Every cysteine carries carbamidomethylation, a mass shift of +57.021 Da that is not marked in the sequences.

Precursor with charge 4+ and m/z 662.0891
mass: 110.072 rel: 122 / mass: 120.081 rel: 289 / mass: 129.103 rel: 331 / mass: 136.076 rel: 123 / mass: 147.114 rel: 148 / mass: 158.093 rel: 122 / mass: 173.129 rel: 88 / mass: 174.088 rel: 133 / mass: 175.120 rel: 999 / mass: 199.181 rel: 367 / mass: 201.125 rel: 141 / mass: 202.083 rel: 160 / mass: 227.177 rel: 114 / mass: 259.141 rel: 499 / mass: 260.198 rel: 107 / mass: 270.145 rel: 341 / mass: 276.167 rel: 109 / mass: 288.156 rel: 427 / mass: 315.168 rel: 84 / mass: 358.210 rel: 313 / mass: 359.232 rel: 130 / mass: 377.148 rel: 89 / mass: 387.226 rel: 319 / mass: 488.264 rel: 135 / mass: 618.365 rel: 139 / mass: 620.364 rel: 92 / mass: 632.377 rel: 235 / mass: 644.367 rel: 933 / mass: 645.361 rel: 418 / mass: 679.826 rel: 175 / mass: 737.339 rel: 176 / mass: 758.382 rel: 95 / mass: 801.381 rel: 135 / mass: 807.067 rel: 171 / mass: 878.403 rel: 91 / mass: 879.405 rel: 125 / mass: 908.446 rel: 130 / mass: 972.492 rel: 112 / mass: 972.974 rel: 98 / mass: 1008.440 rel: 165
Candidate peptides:
1. LLFNDVQTLKDGRHPQGEQMYR: 90%
Chemical formula: C115H181N35O35S | Precursor mass error: +3.5 ppm | Share of listed intensity explained: 37% | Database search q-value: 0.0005 | From protein: Plectin (PLEC, Q15149) | Protein's organism: Homo sapiens | Residues whose order the peaks leave open: F3-V6, T8-L9, G12-H14, P15-Y21
Identified fragments: y1 at 175.120; y8 at 1008.440; y11(2+) at 679.826; y12(2+) at 737.339; y13(2+) at 801.381; y15(2+) at 908.446; y16(2+) at 972.492; y20(3+) at 807.067; b2 at 227.177; y1-NH3 at 158.093; a2 at 199.181; int. FND at 377.148; immonium H at 110.072; immonium F at 120.081; immonium Y at 136.076

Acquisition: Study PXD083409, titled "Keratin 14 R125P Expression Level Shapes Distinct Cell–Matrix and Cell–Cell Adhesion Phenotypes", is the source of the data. Sample organism: Homo sapiens. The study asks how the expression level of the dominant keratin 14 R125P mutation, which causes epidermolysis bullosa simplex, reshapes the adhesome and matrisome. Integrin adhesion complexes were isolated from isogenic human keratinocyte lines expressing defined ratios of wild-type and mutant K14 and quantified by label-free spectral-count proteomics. Sample conditions: material: integrin adhesion complexes from keratinocytes; time: 72 h culture; extract: DTBP-crosslinked integrin adhesion complex isolation, in-gel trypsin digestion. Digest: trypsin. Data acquired on Q Exactive HF.